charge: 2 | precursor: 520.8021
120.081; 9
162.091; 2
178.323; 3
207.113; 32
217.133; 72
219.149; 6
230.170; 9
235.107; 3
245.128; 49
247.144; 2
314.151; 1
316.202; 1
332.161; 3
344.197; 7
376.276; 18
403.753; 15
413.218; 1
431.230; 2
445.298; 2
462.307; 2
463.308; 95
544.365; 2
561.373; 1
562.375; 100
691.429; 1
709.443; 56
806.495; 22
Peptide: SFPFVSK(tmt) (99%)
Explained intensity: 98% | Stretches of unproven order: S1-F2
Explained peaks:
ion	m/z
imm. F	120.081
a(2)	207.113
int. FP-CO	217.133
int. FV-CO	219.149
tag ion	230.170
b(2)	235.107
int. FP	245.128
int. FV	247.144
b(3)-H2O	314.151
b(3)	332.161
int. PFV	344.197
y(1)	376.276
y(5)^2	403.753
int. PFVS	431.230
y(2)-H2O	445.298
y(2)	463.308
y(3)-H2O	544.365
y(3)	562.375
y(4)-H2O	691.429
y(4)	709.443
y(5)	806.495

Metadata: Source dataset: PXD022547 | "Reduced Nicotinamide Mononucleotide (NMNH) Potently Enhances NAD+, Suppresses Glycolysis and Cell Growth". Species: Homo sapiens. Conditions of this sample: material: cultured cells. The sample was digested using trypsin. Precursors were fragmented using HCD; instrument: Orbitrap Fusion Lumos.